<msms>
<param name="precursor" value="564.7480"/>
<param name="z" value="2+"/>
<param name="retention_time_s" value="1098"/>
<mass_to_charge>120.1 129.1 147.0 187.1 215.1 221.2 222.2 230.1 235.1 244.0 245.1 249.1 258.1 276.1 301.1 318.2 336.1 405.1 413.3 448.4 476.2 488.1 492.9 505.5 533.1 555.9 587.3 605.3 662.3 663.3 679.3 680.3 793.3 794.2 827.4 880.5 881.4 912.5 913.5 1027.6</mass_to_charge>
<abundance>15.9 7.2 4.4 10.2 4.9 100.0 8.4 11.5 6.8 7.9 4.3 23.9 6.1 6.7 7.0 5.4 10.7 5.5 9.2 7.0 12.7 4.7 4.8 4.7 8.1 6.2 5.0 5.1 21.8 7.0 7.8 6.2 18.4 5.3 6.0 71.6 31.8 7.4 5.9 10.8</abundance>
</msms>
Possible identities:
* TFSMGEAEEK [secure]
PTMs: none | Elemental formula: C47H73N11O19S | Explained intensity: 74% | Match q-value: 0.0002 | Measured neutral mass: 1127.481 Da | Residues the ladder does not order: none
What each peak is:
mz,ion
120.1,Imm-F
129.1,y1-H2O
147.0,y1
221.2,a2
249.1,b2
258.1,y2-H2O
276.1,y2
318.2,b3-H2O
336.1,b3
405.1,y3
476.2,y4
555.9,prec-H2O²⁺
587.3,y5-H2O
605.3,y5
662.3,y6
663.3,y6 13C
793.3,y7
794.2,y7 13C
880.5,y8
881.4,y8 13C
1027.6,y9

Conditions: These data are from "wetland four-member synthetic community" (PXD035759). The protein sample was treated with trypsin for digestion. Note that the data were acquired on LTQ Orbitrap Elite with HCD fragmentation. Fragment masses are of low resolution, good to about 0.5 m/z.